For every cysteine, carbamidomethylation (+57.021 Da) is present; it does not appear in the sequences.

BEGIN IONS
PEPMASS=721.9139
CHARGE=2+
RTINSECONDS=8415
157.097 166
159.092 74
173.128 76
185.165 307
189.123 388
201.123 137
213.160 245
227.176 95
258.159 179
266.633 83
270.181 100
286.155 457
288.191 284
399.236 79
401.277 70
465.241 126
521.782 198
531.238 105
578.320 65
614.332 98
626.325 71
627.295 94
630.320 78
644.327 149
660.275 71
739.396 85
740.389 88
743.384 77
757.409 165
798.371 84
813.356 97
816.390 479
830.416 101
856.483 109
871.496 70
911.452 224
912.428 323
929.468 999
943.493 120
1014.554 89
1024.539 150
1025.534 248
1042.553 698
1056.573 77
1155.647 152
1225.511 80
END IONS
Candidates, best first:
#1 VWINTSDIILVGL: near certain
Modifications: none
Intensity explained: 72%
Bond coverage: 8 of 12
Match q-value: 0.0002
Measured neutral mass: 1441.813 Da
Termini: one end was not made by the enzyme
Fragment ions: 929.468 b8; 1042.553 b9; 816.390 b7; 286.155 b2; 189.123 y2; 912.428 b8-NH3; 185.165 internal LV-CO; 288.191 y3; 1025.534 b9-NH3; 213.160 internal LV; 911.452 b8-H2O; 258.159 a2; 157.097 internal VG; 1155.647 b10; 1024.539 b9-H2O; 270.181 y3-H2O; 614.332 b5; 227.176 internal II; 1014.554 a9; 798.371 b7-H2O; 399.236 b3; 159.092 imm. W; 401.277 y4

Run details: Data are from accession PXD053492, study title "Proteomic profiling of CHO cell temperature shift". Taxonomy: Cricetulus griseus. Conditions of this sample: strain: CHO-K1 (monoclonal antibody producing); material: cells; medium: SFM-II; treatment: 37 °C (no shift). The enzyme used for digestion was trypsin. Instrument = Orbitrap Eclipse; fragmentation = HCD.